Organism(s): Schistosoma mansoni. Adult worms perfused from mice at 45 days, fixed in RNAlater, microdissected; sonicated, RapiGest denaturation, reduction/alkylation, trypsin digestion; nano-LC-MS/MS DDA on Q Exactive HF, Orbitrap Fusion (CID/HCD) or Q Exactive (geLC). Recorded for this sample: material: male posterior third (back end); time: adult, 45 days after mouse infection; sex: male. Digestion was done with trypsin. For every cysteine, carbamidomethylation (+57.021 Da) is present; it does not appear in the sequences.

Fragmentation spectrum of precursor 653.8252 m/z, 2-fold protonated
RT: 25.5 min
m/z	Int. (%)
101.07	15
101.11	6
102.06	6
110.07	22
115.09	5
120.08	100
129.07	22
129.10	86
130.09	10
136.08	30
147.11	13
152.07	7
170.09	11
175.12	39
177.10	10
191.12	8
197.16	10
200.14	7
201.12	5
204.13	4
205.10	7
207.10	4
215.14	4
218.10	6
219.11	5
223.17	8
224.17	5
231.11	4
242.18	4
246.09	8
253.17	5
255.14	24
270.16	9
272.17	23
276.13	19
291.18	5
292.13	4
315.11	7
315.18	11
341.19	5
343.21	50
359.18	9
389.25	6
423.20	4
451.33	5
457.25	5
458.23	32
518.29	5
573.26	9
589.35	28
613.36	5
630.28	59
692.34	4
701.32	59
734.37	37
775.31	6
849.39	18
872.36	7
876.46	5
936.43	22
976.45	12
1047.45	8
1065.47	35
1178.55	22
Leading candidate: KLESN(deam)SEELTR (99%)
Modifications: deamidation on N5
Chemical formula: C53H91N15O23
Monoisotopic mass: 1305.6412 Da
Precursor error: -4.1 ppm
Protein's organism: Schistosoma mansoni
Order taken from the database: S6-E7, L9-T10
Fragment assignments:
a1+ 101.11
Imm-E 102.06
y1+ 175.12
b2-H2O+ 224.17
b2+ 242.18
y6-NH3++ 359.18
y3+ 389.25
y4+ 518.29
y6+ 734.37
y7+ 849.39
y8+ 936.43
y9-H2O+ 1047.45
y9+ 1065.47
y10+ 1178.55